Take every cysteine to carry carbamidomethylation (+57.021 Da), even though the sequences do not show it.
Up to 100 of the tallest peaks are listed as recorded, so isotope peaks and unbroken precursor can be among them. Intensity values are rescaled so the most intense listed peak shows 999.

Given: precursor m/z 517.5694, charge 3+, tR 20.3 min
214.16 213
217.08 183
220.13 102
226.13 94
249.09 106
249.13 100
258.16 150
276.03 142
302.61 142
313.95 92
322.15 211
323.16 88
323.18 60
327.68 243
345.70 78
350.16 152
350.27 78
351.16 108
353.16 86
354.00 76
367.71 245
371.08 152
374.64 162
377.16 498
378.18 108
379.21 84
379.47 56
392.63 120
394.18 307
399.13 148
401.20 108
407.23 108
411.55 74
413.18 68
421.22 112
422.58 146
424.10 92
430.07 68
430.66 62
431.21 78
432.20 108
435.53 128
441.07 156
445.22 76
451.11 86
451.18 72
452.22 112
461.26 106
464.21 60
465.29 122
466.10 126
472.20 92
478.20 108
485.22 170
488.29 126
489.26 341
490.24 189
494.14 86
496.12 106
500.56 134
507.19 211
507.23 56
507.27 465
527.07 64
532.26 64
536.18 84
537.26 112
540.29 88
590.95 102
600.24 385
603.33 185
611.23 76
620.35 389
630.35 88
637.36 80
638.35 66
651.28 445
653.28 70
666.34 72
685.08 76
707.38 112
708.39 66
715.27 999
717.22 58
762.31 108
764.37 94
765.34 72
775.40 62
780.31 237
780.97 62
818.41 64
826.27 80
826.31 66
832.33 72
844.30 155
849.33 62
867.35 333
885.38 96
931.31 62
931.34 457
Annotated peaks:
* 258.16 = y(2)-CH4SO
* 377.16 = b(3)-NH3
* 394.18 = b(3)
* 421.22 = y(3)-CH4SO
* 485.22 = y(3)
* 489.26 = b(4)-H2O
* 490.24 = b(4)-NH3
* 507.27 = b(4)
* 600.24 = y(4)
* 620.35 = b(5)
* 651.28 = y(5)-CH4SO
* 707.38 = b(6)
* 708.39 = b(6) M+1
* 715.27 = y(5)
* 780.31 = y(6)-CH4SO
* 818.41 = b(7)-H2O
* 826.31 = y(6)-H2O
* 867.35 = y(7)-CH4SO
* 931.34 = y(7)
Interpretation: QHQLLSEDDYM[Oxidation]R 99%
Modified residues: oxidation on M11; Theoretical neutral mass: 1549.6831 Da; Cleavages seen: 7 of 11; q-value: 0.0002; From protein: DNA-directed RNA polymerase subunit beta' (rpoC, Q9AAU1); Protein positions: 157-168; Measured neutral mass: 1549.686 Da

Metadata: Sample species: Caulobacter vibrioides NA1000. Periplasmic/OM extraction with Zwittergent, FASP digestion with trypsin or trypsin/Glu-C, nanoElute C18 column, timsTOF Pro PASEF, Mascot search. Sample conditions: strain: NA1000; medium: PYE. Proteolysis was carried out with trypsin. Note that the instrument was timsTOF Pro.